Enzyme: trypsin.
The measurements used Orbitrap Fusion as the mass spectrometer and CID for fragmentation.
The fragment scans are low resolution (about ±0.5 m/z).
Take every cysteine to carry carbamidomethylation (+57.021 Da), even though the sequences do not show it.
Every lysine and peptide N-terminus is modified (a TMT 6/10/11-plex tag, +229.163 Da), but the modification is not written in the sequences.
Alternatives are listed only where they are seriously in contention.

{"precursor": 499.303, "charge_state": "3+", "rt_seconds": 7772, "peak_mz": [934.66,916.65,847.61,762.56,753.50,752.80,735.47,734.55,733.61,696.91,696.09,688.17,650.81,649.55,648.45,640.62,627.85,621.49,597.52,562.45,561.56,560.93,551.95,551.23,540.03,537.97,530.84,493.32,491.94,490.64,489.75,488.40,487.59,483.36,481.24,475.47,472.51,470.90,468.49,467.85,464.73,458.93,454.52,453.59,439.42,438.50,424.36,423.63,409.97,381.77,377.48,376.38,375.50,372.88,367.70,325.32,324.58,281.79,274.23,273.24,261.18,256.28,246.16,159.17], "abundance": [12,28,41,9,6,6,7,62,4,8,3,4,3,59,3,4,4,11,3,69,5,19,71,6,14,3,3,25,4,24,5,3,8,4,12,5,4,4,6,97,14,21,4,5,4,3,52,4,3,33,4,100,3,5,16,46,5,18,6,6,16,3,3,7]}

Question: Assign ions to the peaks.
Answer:
* 376.38 = y_1
* 562.45 = y_2
* 281.79 = y_2(2+)
* 649.55 = y_3
* 325.32 = y_3(2+)
* 762.56 = y_4
* 381.77 = y_4(2+)
* 438.50 = y_5(2+)
* 621.49 = b_3
* 734.55 = b_4
* 367.70 = b_4(2+)
* 847.61 = b_5
* 424.36 = b_5(2+)
* 934.66 = b_6
* 467.85 = b_6(2+)
* 560.93 = b_7(2+)
* 916.65 = b_6-H2O
* 458.93 = b_6-H2O(2+)
* 551.95 = b_7-H2O(2+)
* 493.32 = prec-H2O(3+)
* 159.17 = imm W
* 377.48 = y_1 iso1
* 735.47 = b_4 iso1

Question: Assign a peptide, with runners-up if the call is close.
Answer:
1) DYIIISWK - 99%

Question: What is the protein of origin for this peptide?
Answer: Myomesin-1 (Myom1, Q62234), residues 504 to 511.